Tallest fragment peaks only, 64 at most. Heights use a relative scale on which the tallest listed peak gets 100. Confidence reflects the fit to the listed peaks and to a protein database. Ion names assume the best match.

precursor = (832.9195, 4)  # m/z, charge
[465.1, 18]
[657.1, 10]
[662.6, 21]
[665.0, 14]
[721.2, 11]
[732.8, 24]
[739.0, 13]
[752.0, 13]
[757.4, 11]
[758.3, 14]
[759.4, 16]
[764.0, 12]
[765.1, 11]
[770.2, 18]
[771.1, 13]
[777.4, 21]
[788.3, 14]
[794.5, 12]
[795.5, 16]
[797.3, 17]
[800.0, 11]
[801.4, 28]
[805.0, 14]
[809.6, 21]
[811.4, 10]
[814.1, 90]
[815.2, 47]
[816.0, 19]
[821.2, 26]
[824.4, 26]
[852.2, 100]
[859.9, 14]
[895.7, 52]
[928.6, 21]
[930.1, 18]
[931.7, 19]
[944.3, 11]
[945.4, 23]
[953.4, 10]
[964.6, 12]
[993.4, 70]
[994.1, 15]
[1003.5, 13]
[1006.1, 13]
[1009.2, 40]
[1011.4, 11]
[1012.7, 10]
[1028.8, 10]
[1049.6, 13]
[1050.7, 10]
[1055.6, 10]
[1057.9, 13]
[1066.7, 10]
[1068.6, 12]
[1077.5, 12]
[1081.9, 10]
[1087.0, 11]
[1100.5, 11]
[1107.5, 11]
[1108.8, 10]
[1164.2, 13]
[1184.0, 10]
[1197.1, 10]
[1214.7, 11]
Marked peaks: 928.6: y8 | 852.2: y16++ | 895.7: y17++ | 1009.2: y20++ | 1100.5: b12 | 814.1: b18++ | 1012.7: b23++
Proposed peptides:
1. AEVLN[Deamidated]GGQGSVSIVGAVSPAGGDFTEPVTQNTLR	0.65
Precursor neutral mass: 3327.649 Da

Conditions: Recorded for this sample: run type: fraction series; organism: Methanosaeta and Candidatus Velamenicoccus archaeovorus (enrichment culture); material: cells; medium: methanogenic medium with limonene as carbon source; fraction: gel slice 02. The protein sample was treated with trypsin for digestion. For these measurements the instrument was LTQ Orbitrap Velos and fragmentation was done by CID. MS2 resolution: low (0.5 m/z tolerance).